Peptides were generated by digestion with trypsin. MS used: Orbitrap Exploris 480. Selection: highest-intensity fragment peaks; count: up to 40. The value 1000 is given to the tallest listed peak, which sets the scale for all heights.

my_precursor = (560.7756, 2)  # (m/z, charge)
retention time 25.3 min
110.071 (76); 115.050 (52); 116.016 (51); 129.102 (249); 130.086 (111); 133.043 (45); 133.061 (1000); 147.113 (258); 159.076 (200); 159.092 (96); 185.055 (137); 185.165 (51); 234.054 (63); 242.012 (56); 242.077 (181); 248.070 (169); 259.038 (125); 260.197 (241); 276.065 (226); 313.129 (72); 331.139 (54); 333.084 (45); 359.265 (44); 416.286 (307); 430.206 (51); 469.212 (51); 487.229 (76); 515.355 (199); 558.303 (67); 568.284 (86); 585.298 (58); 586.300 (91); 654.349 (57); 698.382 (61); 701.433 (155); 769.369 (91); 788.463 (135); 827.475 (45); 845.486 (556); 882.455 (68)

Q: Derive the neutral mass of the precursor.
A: The m/z less the proton mass (1.00728), all multiplied by 2, is 1119.537 Da.

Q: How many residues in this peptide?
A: Residue count: 10.

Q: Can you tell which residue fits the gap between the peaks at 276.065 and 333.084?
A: With a residue mass of 57.021, glycine (G) matches the gap of 57.019.

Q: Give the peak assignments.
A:
y1 147.113
y2 260.197
y3 359.265
y4 416.286
y5 515.355
y6 701.433
y7 788.463
y8 845.486
b2 276.065
b3 333.084
y1-H2O 129.102
y1-NH3 130.086
y8-H2O 827.475
a2 248.070
int. GSW-H2O 313.129
int. GSW 331.139
int. GSWV 430.206
immonium C(cam) 133.043
immonium W 159.092

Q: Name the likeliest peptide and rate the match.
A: DC(cam)GSWVGVIK
Estimated confidence: 99%

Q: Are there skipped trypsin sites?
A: Zero.

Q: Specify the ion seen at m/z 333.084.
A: For m/z 333.084, the assignment is b3: the first 3 residues (DCG), charge 1+.

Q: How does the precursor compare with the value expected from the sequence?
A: With a calculated m/z of 560.7764, the error comes to -1.5 ppm.